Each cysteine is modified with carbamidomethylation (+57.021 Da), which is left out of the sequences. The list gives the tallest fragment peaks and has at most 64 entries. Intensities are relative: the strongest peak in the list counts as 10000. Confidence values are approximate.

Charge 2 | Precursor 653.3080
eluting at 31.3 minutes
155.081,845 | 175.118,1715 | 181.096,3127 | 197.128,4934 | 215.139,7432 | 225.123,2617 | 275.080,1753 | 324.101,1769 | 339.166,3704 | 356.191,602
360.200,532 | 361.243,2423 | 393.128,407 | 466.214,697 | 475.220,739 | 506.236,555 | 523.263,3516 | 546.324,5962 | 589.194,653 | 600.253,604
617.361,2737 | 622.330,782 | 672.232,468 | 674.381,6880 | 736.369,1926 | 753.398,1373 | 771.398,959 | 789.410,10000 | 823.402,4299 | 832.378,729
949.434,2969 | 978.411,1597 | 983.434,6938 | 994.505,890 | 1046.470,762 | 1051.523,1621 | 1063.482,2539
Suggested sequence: ELNCN[+0.9840]GAGQTIK
Posterior probability: 99%
Mods: deamidation on N5 | Molecular formula: C52H88N16O21S | Monoisotopic mass: 1304.6031 Da | Mass error: -1.2 ppm | Explained intensity: 56% | Backbone bonds with an ion: 7 of 11 | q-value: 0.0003 | Taxon: Salmo salar | Precursor neutral mass: 1304.601 Da | Residues whose order the peaks leave open: E1-L2, G8-Q9, T10-K12
Annotation: 215.14 [a2], 225.12 [b2-H2O], 275.08 [internal NC], 339.17 [b3-H2O], 361.24 [y3], 466.21 [y9-H2O^2], 475.22 [y9^2], 546.32 [y5], 617.36 [y6], 672.23 [b6-NH3], 674.38 [y7], 771.40 [y8-H2O], 789.41 [y8], 949.43 [y9], 1063.48 [y10]

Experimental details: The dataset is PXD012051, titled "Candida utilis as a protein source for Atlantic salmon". Organism of origin: Salmo salar. Sample conditions: material: blood plasma. Digested with trypsin. MS/MS acquired on Q Exactive.